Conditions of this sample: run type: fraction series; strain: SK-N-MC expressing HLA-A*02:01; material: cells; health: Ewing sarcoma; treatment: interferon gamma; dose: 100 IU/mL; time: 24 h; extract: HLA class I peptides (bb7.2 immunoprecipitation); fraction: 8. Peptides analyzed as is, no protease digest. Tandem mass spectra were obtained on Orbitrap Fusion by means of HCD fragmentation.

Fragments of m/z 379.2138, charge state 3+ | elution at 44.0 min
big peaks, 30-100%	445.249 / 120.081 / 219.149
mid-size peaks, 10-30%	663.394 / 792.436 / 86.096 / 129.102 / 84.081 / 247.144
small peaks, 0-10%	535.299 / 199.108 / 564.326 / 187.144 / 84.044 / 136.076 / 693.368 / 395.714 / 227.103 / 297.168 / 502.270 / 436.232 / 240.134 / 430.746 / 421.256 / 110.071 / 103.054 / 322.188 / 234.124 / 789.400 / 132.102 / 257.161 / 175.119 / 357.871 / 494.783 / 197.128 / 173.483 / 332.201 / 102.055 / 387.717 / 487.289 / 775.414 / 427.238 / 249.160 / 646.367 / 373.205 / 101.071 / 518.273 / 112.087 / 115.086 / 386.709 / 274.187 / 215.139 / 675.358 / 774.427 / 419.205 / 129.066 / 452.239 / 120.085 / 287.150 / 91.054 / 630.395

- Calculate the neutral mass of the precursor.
  Applying (m/z − 1.00728) × 3 yields 1134.620 Da.

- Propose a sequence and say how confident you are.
  FVPEKNFRV (secure, 99%)

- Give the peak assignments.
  [(274.19, "y2"), (421.26, "y3"), (535.30, "y4"), (663.39, "y5"), (332.20, "y5++"), (792.44, "y6"), (445.25, "y7++"), (297.17, "y7+++"), (494.78, "y8++"), (247.14, "b2"), (257.16, "y2-NH3"), (518.27, "y4-NH3"), (646.37, "y5-NH3"), (774.43, "y6-H2O"), (775.41, "y6-NH3"), (387.72, "y6-H2O++"), (219.15, "a2"), (197.13, "int(VP)"), (199.11, "int(PE-CO)"), (227.10, "int(PE)"), (84.04, "E-H2O immonium"), (84.08, "K-NH3 immonium"), (102.06, "E immonium"), (112.09, "R-NH3 immonium"), (120.08, "F immonium")]